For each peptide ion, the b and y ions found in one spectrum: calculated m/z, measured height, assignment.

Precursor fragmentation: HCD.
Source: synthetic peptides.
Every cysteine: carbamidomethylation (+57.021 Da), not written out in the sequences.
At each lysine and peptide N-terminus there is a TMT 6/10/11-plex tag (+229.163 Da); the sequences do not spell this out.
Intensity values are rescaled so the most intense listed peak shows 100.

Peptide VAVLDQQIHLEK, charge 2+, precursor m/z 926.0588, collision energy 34
mz[1522.879] = 27.0 <y11+>
mz[1475.842] = 23.0 <b11+>
mz[1451.842] = 13.0 <y10+>
mz[1352.774] = 28.0 <y9+>
mz[1346.799] = 10.0 <b10+>
mz[1239.689] = 33.0 <y8+>
mz[1233.715] = 29.0 <b9+>
mz[1124.662] = 47.0 <y7+>
mz[1096.656] = 58.0 <b8+>
mz[996.604] = 14.0 <y6+>
mz[983.572] = 51.0 <b7+>
mz[868.545] = 42.0 <y5+>
mz[855.514] = 18.0 <b6+>
mz[761.943] = 14.0 <y11++>
mz[755.461] = 99.0 <y4+>
mz[738.425] = 10.0 <b11++>
mz[727.455] = 100.0 <b5+>
mz[618.402] = 44.0 <y3+>
mz[617.361] = 10.0 <b9++>
mz[612.428] = 42.0 <b4+>
mz[505.318] = 59.0 <y2+>
mz[499.344] = 62.0 <b3+>
mz[400.276] = 64.0 <b2+>
mz[376.276] = 91.0 <y1+>
mz[329.239] = 66.0 <b1+>

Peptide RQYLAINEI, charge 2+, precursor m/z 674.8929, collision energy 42
mz[1088.641] = 10.0 <b7+>
mz[974.598] = 9.0 <b6+>
mz[861.514] = 62.0 <b5+>
mz[790.477] = 31.0 <b4+>
mz[677.393] = 15.0 <b3+>
mz[609.346] = 7.0 <b8++>
mz[544.824] = 48.0 <b7++>
mz[514.330] = 5.0 <b2+>
mz[487.803] = 24.0 <b6++>
mz[431.261] = 100.0 <b5++>
mz[395.742] = 64.0 <b4++>
mz[386.271] = 24.0 <b1+>
mz[132.102] = 10.0 <y1+>

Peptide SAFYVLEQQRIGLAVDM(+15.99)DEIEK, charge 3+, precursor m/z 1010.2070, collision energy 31
mz[1295.683] = 1.0 <b9+>
mz[1141.588] = 1.0 <b18++>
mz[1039.566] = 2.0 <b7+>
mz[1010.557] = 100.0 <b16++>
mz[995.527] = 1.0 <y15++>
mz[953.043] = 1.0 <b15++>
mz[910.524] = 1.0 <b6+>
mz[797.440] = 2.0 <b5+>
mz[747.445] = 2.0 <y4+>
mz[726.396] = 1.0 <b10++>
mz[698.371] = 2.0 <b4+>
mz[535.308] = 1.0 <b3+>
mz[505.318] = 1.0 <y2+>
mz[376.276] = 2.0 <y1+>

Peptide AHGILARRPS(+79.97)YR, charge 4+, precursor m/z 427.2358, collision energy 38
mz[634.835] = 1.0 <y10++>
mz[608.372] = 4.0 <b4+>
mz[549.782] = 2.0 <y8++>
mz[495.288] = 45.0 <b3+>
mz[474.801] = 1.0 <b7++>
mz[438.266] = 18.0 <b2+>
mz[401.254] = 2.0 <b9+++>
mz[396.750] = 3.0 <b6++>
mz[368.903] = 6.0 <b8+++>
mz[361.232] = 3.0 <b5++>
mz[338.182] = 8.0 <y2+>
mz[304.690] = 8.0 <b4++>
mz[301.207] = 48.0 <b1+>
mz[248.147] = 39.0 <b3++>
mz[219.637] = 100.0 <b2++>
mz[175.119] = 19.0 <y1+>

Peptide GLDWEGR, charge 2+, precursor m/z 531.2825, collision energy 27
mz[887.446] = 5.0 <b6+>
mz[830.425] = 35.0 <b5+>
mz[701.382] = 7.0 <b4+>
mz[662.289] = 1.0 <y5+>
mz[547.262] = 73.0 <y4+>
mz[515.303] = 80.0 <b3+>
mz[400.276] = 3.0 <b2+>
mz[361.183] = 1.0 <y3+>
mz[287.192] = 3.0 <b1+>
mz[232.140] = 100.0 <y2+>
mz[175.119] = 12.0 <y1+>

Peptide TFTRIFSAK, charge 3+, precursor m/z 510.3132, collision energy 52
mz[794.497] = 4.0 <y5+>
mz[681.413] = 25.0 <y4+>
mz[579.334] = 34.0 <b3+>
mz[534.345] = 58.0 <y3+>
mz[478.286] = 75.0 <b2+>
mz[447.313] = 46.0 <y2+>
mz[376.276] = 64.0 <y1+>
mz[368.221] = 18.0 <b4++>
mz[331.218] = 100.0 <b1+>

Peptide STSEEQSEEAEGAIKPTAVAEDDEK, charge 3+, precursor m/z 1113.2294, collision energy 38
mz[1564.681] = 19.4 <b13+>
mz[1493.644] = 18.4 <b12+>
mz[1436.623] = 15.3 <b11+>
mz[1307.580] = 19.4 <b10+>
mz[1303.658] = 100.0 <y10+>
mz[1236.543] = 25.5 <b9+>
mz[1206.605] = 12.2 <y9+>
mz[1105.557] = 19.4 <y8+>
mz[1034.520] = 19.4 <y7+>
mz[1018.015] = 62.3 <b15++>
mz[978.458] = 17.3 <b7+>
mz[951.533] = 19.4 <y14++>
mz[935.452] = 51.0 <y6+>
mz[923.022] = 7.1 <y13++>
mz[891.426] = 45.9 <b6+>
mz[864.415] = 21.4 <y5+>
mz[830.962] = 20.4 <y11++>
mz[763.367] = 47.9 <b5+>
mz[735.372] = 32.6 <y4+>
mz[634.325] = 37.7 <b4+>
mz[620.345] = 57.1 <y3+>
mz[505.318] = 89.8 <y2+>
mz[418.250] = 22.4 <b2+>
mz[376.276] = 54.1 <y1+>
mz[317.202] = 25.5 <b1+>

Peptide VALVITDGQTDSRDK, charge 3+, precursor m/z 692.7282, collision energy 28
mz[941.587] = 14.3 <b7+>
mz[874.473] = 28.6 <y14++>
mz[612.428] = 14.3 <b4+>
mz[568.299] = 100.0 <y8++>
mz[376.276] = 14.3 <y1+>
mz[367.722] = 71.4 <y4++>
mz[329.239] = 14.3 <b1+>